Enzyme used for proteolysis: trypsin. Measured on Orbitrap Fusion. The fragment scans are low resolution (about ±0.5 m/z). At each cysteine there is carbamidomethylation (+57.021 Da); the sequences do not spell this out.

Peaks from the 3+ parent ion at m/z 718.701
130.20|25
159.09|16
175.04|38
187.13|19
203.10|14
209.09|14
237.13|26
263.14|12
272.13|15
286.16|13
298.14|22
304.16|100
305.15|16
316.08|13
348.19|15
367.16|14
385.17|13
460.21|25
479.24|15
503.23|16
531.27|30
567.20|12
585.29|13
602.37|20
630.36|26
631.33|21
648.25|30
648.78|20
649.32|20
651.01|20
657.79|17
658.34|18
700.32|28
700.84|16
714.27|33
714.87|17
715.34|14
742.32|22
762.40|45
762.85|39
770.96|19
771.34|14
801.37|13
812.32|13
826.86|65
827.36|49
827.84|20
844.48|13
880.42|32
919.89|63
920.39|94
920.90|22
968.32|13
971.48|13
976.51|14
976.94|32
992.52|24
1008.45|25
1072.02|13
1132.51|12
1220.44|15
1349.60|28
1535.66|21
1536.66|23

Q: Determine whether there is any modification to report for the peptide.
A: No, none.

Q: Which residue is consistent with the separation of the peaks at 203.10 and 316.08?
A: The residue mass of leucine or isoleucine (L/I) is 113.08, which matches the gap of 112.98.

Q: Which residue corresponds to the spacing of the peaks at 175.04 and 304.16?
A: Observed 129.12, residue mass 129.04, matched to glutamate (E).

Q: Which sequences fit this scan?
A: TTIWELDFYSRPILDER
Certainty: confident

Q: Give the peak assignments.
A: 159.09 imm. W, 175.04 y1+, 203.10 b2+, 286.16 y2-H2O+, 298.14 b3-H2O+, 304.16 y2+, 316.08 b3+, 585.29 b9++, 648.25 y10++, 742.32 y6+, 762.40 y12++, 812.32 b13++, 826.86 y13++, 880.42 y7-H2O+, 920.39 y14++, 976.94 y15++

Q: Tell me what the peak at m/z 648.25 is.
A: m/z 648.25 represents y10++, namely the last 10 residues (FYSRPILDER), charge 2+.

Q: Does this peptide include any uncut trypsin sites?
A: No.

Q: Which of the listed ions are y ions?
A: y1, y2, y6, y10, y12, y13, y14 and y15.

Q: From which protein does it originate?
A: DUF1092 family protein (Tery_4728, Q10VN5), residues 2 to 18.